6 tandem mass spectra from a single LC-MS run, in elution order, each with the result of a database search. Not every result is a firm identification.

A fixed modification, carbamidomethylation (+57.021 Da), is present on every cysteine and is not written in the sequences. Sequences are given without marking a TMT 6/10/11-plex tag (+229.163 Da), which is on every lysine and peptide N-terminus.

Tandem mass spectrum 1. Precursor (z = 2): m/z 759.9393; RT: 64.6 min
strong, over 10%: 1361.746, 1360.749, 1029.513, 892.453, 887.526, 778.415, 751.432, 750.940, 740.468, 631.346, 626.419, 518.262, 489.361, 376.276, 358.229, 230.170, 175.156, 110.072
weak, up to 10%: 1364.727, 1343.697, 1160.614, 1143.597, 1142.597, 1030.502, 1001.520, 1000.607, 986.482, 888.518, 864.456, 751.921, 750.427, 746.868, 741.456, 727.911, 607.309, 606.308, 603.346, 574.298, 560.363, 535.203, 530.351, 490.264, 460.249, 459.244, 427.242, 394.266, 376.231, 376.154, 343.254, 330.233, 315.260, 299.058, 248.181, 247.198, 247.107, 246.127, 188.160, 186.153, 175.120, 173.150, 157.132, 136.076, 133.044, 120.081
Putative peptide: QCIFNHLK via the M+1 peak, very strong
Formula: C63[13C]8H114N16[15N]2O16S
Intensity explained: 65%
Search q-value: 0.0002
Protein: Sushi domain-containing protein (CFH, A0ABI7ZF47)
Organism: Felis catus
Neutral mass: 1517.864 Da (M+1 peak)
Interpreted peaks: 230.17 [cleaved tag], 376.28 [y1], 110.07 [H immonium], 358.23 [b1], 489.36 [y2], 518.26 [b2], 892.45 [b5], 626.42 [y3], 1029.51 [b6], 778.42 [b4], 631.35 [b3], 740.47 [y4], 887.53 [y5], 490.26 [a2], 330.23 [a1], 603.35 [a3], 1001.52 [a6], 120.08 [F immonium], 750.43 [precursor-H2O^2], 1143.60 [b7 isotope], 1142.60 [b7], 864.46 [a5], 1000.61 [y6], 133.04 [C(cam) immonium]

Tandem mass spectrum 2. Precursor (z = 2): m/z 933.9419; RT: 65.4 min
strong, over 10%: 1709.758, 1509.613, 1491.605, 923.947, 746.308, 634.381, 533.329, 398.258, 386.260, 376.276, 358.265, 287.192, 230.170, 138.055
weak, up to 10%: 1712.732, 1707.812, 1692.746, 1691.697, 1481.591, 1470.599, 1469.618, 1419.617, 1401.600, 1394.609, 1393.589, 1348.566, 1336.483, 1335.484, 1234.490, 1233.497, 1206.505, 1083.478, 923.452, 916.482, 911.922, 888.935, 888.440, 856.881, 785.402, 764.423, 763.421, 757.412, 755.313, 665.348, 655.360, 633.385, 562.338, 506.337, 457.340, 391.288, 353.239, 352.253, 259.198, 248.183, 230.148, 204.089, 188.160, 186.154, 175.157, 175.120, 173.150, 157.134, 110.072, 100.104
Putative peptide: GVFTECCEAADK with a sodium ion in place of a proton (+21.982 Da); the site is not settled, strong
Protein: Albumin (ALB, P49064)
Organism: Felis catus
Neutral mass: 1865.869 Da
Interpreted peaks: 230.17 [cleaved tag], 376.28 [y1], 1491.61 [b11], 358.27 [a2], 287.19 [b1], 386.26 [b2], 533.33 [b3], 634.38 [b4], 1206.51 [a8], 259.20 [a1], 562.34 [y3], 633.39 [y4], 1234.49 [b8], 763.42 [b5], 923.45 [b6], 1233.50 [y8], 1083.48 [b7]

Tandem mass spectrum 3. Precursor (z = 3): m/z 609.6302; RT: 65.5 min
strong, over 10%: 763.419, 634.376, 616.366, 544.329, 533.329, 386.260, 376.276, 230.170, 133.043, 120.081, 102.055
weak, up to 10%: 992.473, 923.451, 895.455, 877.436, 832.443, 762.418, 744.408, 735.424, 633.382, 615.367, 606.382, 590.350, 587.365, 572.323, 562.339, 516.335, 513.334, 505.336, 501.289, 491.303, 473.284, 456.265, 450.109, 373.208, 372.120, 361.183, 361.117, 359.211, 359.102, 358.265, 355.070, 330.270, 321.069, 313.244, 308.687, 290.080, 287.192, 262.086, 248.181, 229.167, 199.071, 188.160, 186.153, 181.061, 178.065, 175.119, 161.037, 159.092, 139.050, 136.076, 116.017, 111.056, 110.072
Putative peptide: no reliable match
Neutral mass: 1825.869 Da

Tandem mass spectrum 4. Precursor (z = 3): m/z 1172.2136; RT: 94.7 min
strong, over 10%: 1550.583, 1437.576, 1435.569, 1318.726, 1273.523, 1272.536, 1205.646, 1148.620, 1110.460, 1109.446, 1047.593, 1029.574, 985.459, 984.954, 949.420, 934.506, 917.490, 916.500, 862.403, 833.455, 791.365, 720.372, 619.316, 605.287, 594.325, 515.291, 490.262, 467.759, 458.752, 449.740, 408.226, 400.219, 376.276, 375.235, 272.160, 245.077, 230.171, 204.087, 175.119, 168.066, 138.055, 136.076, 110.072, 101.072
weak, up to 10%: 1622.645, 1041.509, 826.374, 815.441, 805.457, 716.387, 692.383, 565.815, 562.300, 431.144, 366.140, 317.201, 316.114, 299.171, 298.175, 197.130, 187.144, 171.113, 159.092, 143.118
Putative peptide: SGSTGTLTITGLQAEDEADYYCSAWDDSLR via the M+3 peak, very strong
Formula: C146[13C]4H228N37[15N]O57S
Intensity explained: 64%
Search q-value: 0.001
Neutral mass: 3513.619 Da (M+3 peak)
Interpreted peaks: 934.51 [b8], 375.24 [y3], 720.37 [b6], 230.17 [cleaved tag], 833.46 [b7], 490.26 [y4], 175.12 [y1], 1047.59 [b9], 1272.54 [y10], 136.08 [Y immonium], 916.50 [b8-H2O], 1435.57 [y11], 1318.73 [b12], 605.29 [y5], 1148.62 [b10], 791.37 [y6], 949.42 [y8], 1205.65 [b11], 1109.45 [y9], 101.07 [Q immonium], 619.32 [b5], 245.08 [internal ED], 862.40 [y7], 272.16 [internal GTL], 1029.57 [b9-H2O], 400.22 [internal TGLQ], 805.46 [a7], 317.20 [b1], 815.44 [b7-H2O], 159.09 [W immonium], 299.17 [internal GLQ], 316.11 [internal AED], 562.30 [b4], 143.12 [internal GL-CO], 171.11 [internal GL]

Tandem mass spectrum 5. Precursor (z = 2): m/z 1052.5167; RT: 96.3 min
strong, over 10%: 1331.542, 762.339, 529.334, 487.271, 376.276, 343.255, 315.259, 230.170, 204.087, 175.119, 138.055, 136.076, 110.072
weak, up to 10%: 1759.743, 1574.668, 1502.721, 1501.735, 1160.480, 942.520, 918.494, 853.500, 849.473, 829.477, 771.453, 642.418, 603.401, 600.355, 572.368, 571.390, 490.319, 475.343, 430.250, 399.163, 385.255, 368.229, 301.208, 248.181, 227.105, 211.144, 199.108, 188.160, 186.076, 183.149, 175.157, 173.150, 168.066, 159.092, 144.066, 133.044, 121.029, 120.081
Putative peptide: LWLEGNPWDCGCPLR via the M+2 peak, very strong
Formula: C91[13C]4H141N24[15N]O25S2
Intensity explained: 54%
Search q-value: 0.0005
Protein: Insulin like growth factor binding protein acid labile subunit (IGFALS, A0ABI7WBJ0)
Organism: Felis catus
Neutral mass: 2103.019 Da (M+2 peak)
Interpreted peaks: 230.17 [cleaved tag], 343.26 [b1], 762.34 [y6], 175.12 [y1], 315.26 [a1], 529.33 [b2], 1331.54 [y11], 159.09 [W immonium], 771.45 [b4], 1160.48 [y9], 642.42 [b3], 368.23 [y3-NH3], 942.52 [b6], 133.04 [C(cam) immonium], 1759.74 [y14], 399.16 [internal PWD], 385.26 [y3]

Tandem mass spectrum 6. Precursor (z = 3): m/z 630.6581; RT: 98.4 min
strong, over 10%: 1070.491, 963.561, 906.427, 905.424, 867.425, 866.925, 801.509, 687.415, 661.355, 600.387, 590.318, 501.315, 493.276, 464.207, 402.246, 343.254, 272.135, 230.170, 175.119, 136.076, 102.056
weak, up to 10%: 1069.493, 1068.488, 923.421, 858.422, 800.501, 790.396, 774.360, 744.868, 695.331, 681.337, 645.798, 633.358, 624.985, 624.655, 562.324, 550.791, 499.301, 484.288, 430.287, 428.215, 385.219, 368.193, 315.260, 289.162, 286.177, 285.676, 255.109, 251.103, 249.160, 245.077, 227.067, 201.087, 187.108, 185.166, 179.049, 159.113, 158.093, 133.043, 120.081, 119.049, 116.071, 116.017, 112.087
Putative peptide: LSCAEDYLSVVLNR with a sodium ion in place of a proton (+21.982 Da) (unlocalised), strong
Protein: Albumin (ALB, P49064)
Organism: Felis catus
Neutral mass: 1888.952 Da
Interpreted peaks: 136.08 [Y immonium], 687.42 [y6], 175.12 [y1], 501.32 [y4], 230.17 [cleaved tag], 272.14 [y2-NH3], 590.32 [b3], 402.25 [y3], 661.36 [b4], 600.39 [y5], 343.25 [b1], 963.56 [y8], 102.06 [E immonium], 800.50 [y7], 790.40 [b5], 159.11 [internal SV-CO], 430.29 [b2], 289.16 [y2], 187.11 [internal SV], 286.18 [internal SVV], 158.09 [y1-NH3], 112.09 [R-NH3 immonium], 315.26 [a1], 550.79 [y9^2], 385.22 [y3-NH3], 624.99 [precursor-NH3^3], 201.09 [internal AE], 562.32 [a3], 624.66 [precursor-H2O^3], 774.36 [y13^2], 633.36 [a4], 484.29 [y4-NH3], 133.04 [C(cam) immonium]

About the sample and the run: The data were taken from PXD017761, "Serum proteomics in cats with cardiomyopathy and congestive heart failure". Source organism: Felis catus. The study looks for serum protein biomarkers of feline primary cardiomyopathy with congestive heart failure. Serum from cats with cardiomyopathy and congestive heart failure, cats with asymptomatic cardiomyopathy and healthy cats was compared by TMT-based quantitative proteomics. Each run is a TMT sixplex pool of five samples plus a pooled internal standard. The sample: material: serum. The digesting enzyme was trypsin. What were the spectra measured on? Q Exactive.